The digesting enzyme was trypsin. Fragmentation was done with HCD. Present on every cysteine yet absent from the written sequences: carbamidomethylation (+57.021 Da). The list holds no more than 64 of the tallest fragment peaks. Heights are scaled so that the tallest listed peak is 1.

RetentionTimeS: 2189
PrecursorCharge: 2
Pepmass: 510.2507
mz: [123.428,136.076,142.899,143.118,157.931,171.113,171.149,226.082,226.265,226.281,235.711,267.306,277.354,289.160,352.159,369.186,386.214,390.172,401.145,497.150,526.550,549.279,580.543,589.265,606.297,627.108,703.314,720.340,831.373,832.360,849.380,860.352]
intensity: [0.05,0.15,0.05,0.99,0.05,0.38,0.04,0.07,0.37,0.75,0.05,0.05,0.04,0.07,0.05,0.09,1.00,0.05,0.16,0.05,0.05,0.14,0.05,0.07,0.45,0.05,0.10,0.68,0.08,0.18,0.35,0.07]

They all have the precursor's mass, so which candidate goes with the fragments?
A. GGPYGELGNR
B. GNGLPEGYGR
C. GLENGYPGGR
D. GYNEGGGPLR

Best fit: C

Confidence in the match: 99%
Peak labels: 386.21 = y4, 143.12 = a2, 720.34 = y7, 606.30 = y6, 171.11 = b2, 849.38 = y8, 832.36 = y8-NH3, 136.08 = immonium Y, 549.28 = y5, 703.31 = y7-NH3, 369.19 = y4-NH3, 831.37 = y8-H2O, 589.27 = y6-NH3, 289.16 = y3, 352.16 = y7-NH3(2+)